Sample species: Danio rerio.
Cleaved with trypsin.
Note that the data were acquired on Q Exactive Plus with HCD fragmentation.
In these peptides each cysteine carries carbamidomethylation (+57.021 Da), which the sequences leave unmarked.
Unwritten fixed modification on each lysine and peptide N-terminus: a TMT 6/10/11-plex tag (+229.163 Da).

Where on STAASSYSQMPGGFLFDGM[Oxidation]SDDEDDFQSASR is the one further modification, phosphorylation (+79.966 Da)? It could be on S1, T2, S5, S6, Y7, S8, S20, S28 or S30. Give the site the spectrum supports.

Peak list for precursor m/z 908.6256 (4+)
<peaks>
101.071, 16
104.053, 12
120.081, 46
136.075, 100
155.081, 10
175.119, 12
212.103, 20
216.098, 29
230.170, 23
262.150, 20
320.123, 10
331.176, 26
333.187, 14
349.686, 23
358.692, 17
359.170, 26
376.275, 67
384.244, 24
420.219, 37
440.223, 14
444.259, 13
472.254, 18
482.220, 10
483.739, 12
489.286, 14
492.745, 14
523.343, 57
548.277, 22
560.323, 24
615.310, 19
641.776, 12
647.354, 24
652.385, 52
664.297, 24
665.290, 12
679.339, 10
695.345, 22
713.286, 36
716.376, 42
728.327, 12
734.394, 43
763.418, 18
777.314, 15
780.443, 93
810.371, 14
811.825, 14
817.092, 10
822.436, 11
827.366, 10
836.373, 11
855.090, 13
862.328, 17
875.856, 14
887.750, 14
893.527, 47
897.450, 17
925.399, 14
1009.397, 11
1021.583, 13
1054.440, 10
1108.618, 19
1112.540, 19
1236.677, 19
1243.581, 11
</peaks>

The modification resides on S20; written in full, STAASSYSQMPGGFLFDGM[Oxidation]S[Phospho]DDEDDFQSASR. Ion(s) y4 at 420.219, y5 at 548.277 and y6 at 695.345: match for S20, no match for S28. Putting the modification on S20 matches y4 at 420.219, y5 at 548.277 and y6 at 695.345; putting it on S30 does not. b9 at 1112.540 and b10 at 1243.581 can be matched with the modification on S20, but not with it on S8.

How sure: 90%
Could also be: STAASSYSQM[Oxidation]PGGFLFDGMS[Phospho]DDEDDFQSASR (5%)
Identified fragments (first sequence):
Imm-Q 101.07
Imm-M 104.05
Imm-F 120.08
Imm-Y 136.08
y1 175.12
internal PGG 212.10
intact tag 230.17
y2 262.15
internal FDG 320.12
y3 333.19
internal PGGF 359.17
y4 420.22
internal PGGFL 472.25
b3 489.29
y5 548.28
b4 560.32
b5 647.35
y6 695.35
b6-H2O 716.38
b6 734.39
y7 810.37
b7 897.45
y8 925.40
y9 1054.44
b9 1112.54
b10 1243.58